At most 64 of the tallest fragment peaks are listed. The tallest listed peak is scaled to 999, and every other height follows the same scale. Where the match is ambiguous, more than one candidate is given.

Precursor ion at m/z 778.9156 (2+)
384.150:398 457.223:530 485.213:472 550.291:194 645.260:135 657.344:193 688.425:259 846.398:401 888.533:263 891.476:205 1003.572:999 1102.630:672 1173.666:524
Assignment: YGYAVDSLLEVLSK
Confidence in the match: 0.90
Molecular formula: C72H113N15O23; Calculated monoisotopic mass: 1555.8134 Da; Error: +2.1 ppm; Intensity explained: 59%; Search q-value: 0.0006; Measured neutral mass: 1555.817 Da; Order not fixed by the main ion series: Y1-Y3, S7-L8, L9-K14
Peak assignments: 688.43 [y6] | 888.53 [y8 +SL] | 1003.57 [y9 +D] | 1102.63 [y10 +V] | 1173.67 [y11 +A] | 384.15 [b3 +YGY]

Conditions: The sample analysed here came from Arabidopsis thaliana. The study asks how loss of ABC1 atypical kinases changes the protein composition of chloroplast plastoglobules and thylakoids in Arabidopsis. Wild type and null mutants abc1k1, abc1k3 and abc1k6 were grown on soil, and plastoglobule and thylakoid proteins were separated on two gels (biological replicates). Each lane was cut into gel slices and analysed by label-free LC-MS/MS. Proteins were cut into peptides with trypsin. The instrument used was Q Exactive.